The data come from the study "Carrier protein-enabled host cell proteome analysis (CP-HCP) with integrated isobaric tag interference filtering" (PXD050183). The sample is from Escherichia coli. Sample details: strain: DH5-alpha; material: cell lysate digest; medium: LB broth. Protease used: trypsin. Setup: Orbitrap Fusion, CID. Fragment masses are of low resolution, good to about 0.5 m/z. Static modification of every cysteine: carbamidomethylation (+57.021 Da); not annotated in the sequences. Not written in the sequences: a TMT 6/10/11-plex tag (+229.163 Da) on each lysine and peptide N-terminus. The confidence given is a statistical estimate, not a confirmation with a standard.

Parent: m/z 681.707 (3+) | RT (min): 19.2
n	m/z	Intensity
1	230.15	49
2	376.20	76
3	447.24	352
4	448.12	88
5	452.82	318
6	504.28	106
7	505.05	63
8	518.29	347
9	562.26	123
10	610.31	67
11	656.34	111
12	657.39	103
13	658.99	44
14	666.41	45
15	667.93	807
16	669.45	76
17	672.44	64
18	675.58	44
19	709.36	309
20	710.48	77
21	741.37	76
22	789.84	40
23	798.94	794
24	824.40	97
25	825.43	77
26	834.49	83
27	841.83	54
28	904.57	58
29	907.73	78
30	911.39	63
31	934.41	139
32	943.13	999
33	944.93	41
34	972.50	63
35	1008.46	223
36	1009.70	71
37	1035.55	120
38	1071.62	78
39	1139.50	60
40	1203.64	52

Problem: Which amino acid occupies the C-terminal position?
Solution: Lysine, symbol K.

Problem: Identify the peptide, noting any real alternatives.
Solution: MKGEMPSDFDAK (secure)

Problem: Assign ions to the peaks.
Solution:
| m/z | ion |
|---|---|
| 376.20 | y1 +K |
| 447.24 | y2 +A |
| 562.26 | y3 +D |
| 709.36 | y4 +F |
| 824.40 | y5 +D |
| 911.39 | y6 +S |
| 1008.46 | y7 +P |
| 1139.50 | y8 +M |
| 841.83 | y11²⁺ +KGE |
| 904.57 | b4 |
| 452.82 | b4²⁺ |
| 1035.55 | b5 +M |
| 518.29 | b5²⁺ |
| 610.31 | b7²⁺ +PS |
| 667.93 | b8²⁺ +D |
| 741.37 | b9²⁺ +F |
| 798.94 | b10²⁺ +D |
| 834.49 | b11²⁺ +A |
| 658.99 | b8-H2O²⁺ |
| 789.84 | b10-H2O²⁺ |
| 448.12 | y2 M+1 |
| 710.48 | y4 M+1 |

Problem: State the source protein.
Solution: Transketolase 1 (tktA, P27302), residues 329 to 340.

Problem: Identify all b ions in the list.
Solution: b4, b5, b7, b8, b9, b10 and b11.

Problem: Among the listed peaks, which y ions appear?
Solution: y1, y2, y3, y4, y5, y6, y7, y8 and y11.